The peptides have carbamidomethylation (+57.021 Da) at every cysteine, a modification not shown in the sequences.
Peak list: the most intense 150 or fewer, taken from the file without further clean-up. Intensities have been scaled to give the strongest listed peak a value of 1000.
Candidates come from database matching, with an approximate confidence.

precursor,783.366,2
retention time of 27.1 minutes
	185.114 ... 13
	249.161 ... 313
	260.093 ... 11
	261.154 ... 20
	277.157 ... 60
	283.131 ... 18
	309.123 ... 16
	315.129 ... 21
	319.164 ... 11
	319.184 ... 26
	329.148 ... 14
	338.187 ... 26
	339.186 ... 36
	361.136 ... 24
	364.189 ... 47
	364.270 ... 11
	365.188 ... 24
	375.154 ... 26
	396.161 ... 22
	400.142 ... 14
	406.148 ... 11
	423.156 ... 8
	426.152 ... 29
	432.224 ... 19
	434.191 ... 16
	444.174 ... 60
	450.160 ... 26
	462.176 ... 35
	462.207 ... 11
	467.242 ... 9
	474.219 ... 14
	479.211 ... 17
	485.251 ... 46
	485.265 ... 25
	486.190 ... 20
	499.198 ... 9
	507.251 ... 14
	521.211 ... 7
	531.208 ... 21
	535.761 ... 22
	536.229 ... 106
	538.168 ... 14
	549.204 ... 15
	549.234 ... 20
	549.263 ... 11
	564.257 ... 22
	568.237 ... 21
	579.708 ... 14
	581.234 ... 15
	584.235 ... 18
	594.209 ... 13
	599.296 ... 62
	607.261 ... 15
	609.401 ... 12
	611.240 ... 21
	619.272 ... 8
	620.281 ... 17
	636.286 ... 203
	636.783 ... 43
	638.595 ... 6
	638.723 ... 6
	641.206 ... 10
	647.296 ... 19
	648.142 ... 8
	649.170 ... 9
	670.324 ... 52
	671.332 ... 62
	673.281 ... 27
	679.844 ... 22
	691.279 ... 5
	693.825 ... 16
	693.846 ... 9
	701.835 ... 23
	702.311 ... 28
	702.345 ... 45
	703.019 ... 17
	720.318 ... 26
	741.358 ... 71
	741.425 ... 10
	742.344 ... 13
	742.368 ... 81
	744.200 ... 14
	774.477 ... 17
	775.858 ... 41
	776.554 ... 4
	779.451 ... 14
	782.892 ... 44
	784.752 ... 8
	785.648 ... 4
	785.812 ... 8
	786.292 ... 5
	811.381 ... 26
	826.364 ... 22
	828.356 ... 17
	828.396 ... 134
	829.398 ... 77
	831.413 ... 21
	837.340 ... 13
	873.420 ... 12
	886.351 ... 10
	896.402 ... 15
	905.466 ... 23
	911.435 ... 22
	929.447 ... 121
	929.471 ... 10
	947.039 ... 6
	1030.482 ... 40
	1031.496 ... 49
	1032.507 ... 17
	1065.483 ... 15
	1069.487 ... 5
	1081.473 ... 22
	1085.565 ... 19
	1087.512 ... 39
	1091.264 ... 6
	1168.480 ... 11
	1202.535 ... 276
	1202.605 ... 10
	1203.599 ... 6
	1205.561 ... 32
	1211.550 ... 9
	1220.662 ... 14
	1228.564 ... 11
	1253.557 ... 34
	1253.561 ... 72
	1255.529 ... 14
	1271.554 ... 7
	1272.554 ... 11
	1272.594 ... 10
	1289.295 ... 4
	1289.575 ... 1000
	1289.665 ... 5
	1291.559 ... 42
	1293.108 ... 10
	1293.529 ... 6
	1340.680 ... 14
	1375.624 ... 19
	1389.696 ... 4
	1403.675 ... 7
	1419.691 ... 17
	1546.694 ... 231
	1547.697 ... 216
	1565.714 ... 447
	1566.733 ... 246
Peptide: YISN[+0.9840]GTTSAANFYR [confident, 99%]
Modifications: deamidation on N4 | Intensity explained: 56% | Order not fixed by the main ion series: Y13-R14
Explained peaks: 338.19 -> y2; 485.25 -> y3; 599.30 -> y4; 670.32 -> y5; 741.36 -> y6; 828.40 -> y7; 929.45 -> y8; 1030.48 -> y9; 1087.51 -> y10; 1202.54 -> y11; 1289.58 -> y12; 701.84 -> y13^2; 277.16 -> b2; 364.19 -> b3; 479.21 -> b4; 536.23 -> b5; 896.40 -> b9; 1081.47 -> b11; 1228.56 -> b12; 467.24 -> y3-H2O; 811.38 -> y7-NH3; 911.44 -> y8-H2O; 1069.49 -> y10-H2O; 1271.55 -> y12-H2O; 1272.55 -> y12-NH3; 636.29 -> y12-H2O^2; 619.27 -> b6-H2O; 720.32 -> b7-H2O; 249.16 -> a2; 1565.71 -> precursor; 361.14 -> internal-SN[+0.9840]GT; 365.19 -> b3 isotope; 636.78 -> y12-H2O^2 isotope; 829.40 -> y7 isotope

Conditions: Derived from Caulobacter vibrioides NA1000. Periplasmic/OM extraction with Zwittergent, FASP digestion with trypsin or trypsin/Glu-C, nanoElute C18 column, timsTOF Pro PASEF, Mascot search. Digestion protease: trypsin. Which instrument? timsTOF Pro.